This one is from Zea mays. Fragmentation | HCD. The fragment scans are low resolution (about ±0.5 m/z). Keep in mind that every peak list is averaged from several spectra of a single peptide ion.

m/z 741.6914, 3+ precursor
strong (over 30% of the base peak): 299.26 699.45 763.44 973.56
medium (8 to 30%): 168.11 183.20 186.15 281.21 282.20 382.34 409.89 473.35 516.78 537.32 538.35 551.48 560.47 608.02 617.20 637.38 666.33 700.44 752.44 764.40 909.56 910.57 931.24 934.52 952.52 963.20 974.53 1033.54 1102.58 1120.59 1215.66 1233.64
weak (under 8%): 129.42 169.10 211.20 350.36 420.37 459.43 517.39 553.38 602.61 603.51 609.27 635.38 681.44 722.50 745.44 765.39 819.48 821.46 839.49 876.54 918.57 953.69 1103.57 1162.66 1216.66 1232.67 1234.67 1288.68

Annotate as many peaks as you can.
* 168.11 = b2-H2O
* 186.15 = b2
* 281.21 = b3-H2O
* 282.20 = b3-NH3
* 299.26 = b3
* 382.34 = y7^2
* 516.78 = b10-H2O^2
* 537.32 = y5
* 560.47 = b11-H2O^2
* 666.33 = y6
* 681.44 = b7-H2O
* 699.45 = b7
* 700.44 = b7 isotope
* 745.44 = y7-H2O
* 763.44 = y7
* 764.40 = y7 isotope
* 819.48 = b8-NH3
* 876.54 = y8
* 918.57 = b9-NH3
* 963.20 = y18^2
* 973.56 = y9
* 1033.54 = b10-NH3
* 1120.59 = b11-NH3
* 1232.67 = b12-H2O
* 1233.64 = b12-NH3
* 1234.67 = b12-NH3 isotope
* 1288.68 = y12

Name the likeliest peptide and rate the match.
QGLPDSTHVDSLPIPEGGM[Oxidation]EK 99%

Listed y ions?
y5, y6, y7, y8, y9, y12 and y18.

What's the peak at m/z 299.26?
That's b3 at m/z 299.26, in other words the first 3 residues (QGL), charge 1+.

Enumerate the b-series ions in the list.
b2, b3 and b7.